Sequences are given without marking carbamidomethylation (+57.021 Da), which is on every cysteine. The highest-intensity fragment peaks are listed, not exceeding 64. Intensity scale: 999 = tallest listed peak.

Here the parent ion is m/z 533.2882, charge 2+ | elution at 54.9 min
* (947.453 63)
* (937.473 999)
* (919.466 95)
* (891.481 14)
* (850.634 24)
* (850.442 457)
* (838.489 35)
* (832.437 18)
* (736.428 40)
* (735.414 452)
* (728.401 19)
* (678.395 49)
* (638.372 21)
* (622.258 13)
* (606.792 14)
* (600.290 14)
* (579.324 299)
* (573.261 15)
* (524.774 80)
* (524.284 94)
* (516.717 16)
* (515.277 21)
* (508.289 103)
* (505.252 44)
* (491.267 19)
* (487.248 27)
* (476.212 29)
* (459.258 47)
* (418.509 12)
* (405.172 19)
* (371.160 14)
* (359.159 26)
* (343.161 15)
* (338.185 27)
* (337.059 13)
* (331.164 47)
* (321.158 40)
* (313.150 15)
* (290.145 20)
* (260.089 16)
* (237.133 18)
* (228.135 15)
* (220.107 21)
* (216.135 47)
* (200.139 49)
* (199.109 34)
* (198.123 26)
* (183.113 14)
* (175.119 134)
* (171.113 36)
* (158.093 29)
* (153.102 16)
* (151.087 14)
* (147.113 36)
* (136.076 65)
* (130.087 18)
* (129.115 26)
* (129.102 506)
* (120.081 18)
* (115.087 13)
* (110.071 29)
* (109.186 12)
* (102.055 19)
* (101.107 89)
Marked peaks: y(1) +R (175.119); y(2) +Y (338.185); y(4) +GL (508.289); y(5) +A (579.324); y(6) +V (678.395); y(7) +G (735.414); y(8) +D (850.442); y(9) +S (937.473); b(2) +KS (216.135); b(3) +D (331.164); b(5) +GV (487.248); b(8) +AGL (728.401); y(1)-NH3 (158.093); y(2)-NH3 (321.158); y(4)-NH3 (491.267); y(8)-H2O (832.437); y(9)-H2O (919.466); b(2)-H2O (198.123); b(2)-NH3 (199.109); b(3)-H2O (313.150); b(4)-NH3 (371.160); a(1) (101.107); a(5) (459.258); precursor-H2O++ (524.284); precursor-NH3++ (524.774); internal VA (171.113); internal GVA (228.135); internal SDG (260.089); internal DGVA (343.161); internal SDGV (359.159); imm(R) (129.115); imm(Y) (136.076)
Top candidate: KSDGVAGLYR
Match confidence: 99%
Not ruled out: none close
Molecular formula: C46H76N14O15 | Calculated mass: 1064.5615 Da | Cleavages seen: 8 of 9 | Protein match: ADP,ATP carrier protein 2 (PET9, P18239) | Taxon: Saccharomyces cerevisiae | Peptide ends: one end was not made by the enzyme

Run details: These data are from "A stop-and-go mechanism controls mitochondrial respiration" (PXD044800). The biological material was derived from Saccharomyces cerevisiae. Sample details: material: mitochondria. Cleavage enzyme: trypsin. Which instrument? Orbitrap Exploris 480.